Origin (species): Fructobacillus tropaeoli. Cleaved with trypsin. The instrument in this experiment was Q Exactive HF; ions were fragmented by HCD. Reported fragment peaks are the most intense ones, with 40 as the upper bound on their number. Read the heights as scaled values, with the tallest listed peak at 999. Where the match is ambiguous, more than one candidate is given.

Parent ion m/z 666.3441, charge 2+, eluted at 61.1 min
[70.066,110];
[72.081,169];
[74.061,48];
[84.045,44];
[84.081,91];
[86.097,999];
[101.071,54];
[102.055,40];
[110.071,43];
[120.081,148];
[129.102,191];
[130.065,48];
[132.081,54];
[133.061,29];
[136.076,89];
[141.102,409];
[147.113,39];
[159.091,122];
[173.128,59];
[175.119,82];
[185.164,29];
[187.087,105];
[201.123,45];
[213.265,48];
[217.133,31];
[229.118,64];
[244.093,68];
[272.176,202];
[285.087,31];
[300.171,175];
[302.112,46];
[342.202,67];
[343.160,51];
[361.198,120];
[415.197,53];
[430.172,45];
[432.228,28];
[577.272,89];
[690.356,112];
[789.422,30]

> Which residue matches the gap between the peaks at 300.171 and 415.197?
Gap 115.026: aspartate (D), residue mass 115.027.

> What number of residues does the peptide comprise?
Peptide length = 10 residues.

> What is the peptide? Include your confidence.
LWDQVISEWR
P(correct): 0.99

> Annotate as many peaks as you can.
72.081: imm. V
84.045: imm. E-H2O
86.097: imm. L/I
101.071: imm. Q
102.055: imm. E
159.091: imm. W
173.128: internal-IS-CO
175.119: y1
201.123: internal-IS
244.093: internal-DQ
272.176: a2
300.171: b2
302.112: internal-WD
343.160: internal-DQV
361.198: y2
415.197: b3
430.172: internal-WDQ
577.272: y4
690.356: y5
789.422: y6

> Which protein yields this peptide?
Carbamoyl phosphate synthase large chain (FTRO_0011530, A0A3F3HBJ5), residues 100 to 109 (not unique: other genes encoding it, 1).

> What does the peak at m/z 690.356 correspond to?
At m/z 690.356: y5, corresponding to the last 5 residues (ISEWR), charge 1+.

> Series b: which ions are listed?
b2 and b3.